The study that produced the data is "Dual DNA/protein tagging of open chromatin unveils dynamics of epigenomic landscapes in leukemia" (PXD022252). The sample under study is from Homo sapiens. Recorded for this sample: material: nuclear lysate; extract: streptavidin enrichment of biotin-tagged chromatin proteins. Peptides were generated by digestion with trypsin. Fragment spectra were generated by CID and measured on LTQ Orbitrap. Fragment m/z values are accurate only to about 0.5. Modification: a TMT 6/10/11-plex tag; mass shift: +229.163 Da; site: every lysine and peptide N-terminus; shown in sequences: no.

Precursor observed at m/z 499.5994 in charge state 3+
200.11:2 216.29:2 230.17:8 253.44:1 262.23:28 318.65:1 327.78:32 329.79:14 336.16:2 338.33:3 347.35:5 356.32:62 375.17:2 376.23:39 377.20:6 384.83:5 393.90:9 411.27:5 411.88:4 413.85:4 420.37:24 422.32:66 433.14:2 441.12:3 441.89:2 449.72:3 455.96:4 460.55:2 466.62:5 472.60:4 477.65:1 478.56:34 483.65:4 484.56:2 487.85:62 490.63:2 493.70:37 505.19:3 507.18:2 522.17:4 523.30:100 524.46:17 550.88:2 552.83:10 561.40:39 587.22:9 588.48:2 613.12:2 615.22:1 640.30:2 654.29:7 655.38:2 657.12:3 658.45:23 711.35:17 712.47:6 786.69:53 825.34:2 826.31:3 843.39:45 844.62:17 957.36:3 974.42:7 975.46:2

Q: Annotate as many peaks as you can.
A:
| m/z | ion |
|---|---|
| 262.23 | y2++ |
| 327.78 | y3++ |
| 329.79 | b4++ |
| 356.32 | y4++ |
| 376.23 | y1 |
| 377.20 | y1 iso1 |
| 393.90 | b5++ |
| 420.37 | y5++ |
| 422.32 | b6++ |
| 487.85 | b7++ |
| 493.70 | parent-H2O+++ |
| 523.30 | y2 |
| 524.46 | y2 iso1 |
| 561.40 | b8++ |
| 587.22 | b3 |
| 654.29 | y3 |
| 655.38 | y3 iso1 |
| 658.45 | b4 |
| 711.35 | y4 |
| 712.47 | y4 iso1 |
| 843.39 | b6 |
| 974.42 | b7 |
| 975.46 | b7 iso1 |

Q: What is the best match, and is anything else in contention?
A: VEEAQGMM[Oxidation]K
Chance of being right: 0.99

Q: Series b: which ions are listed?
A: b3, b4, b5, b6, b7 and b8.

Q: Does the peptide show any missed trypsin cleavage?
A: No site was missed.

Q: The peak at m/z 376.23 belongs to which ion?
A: The peak at m/z 376.23 is y1: the last residue (K), charge 1+.

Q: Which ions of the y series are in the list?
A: y1, y2, y3, y4 and y5.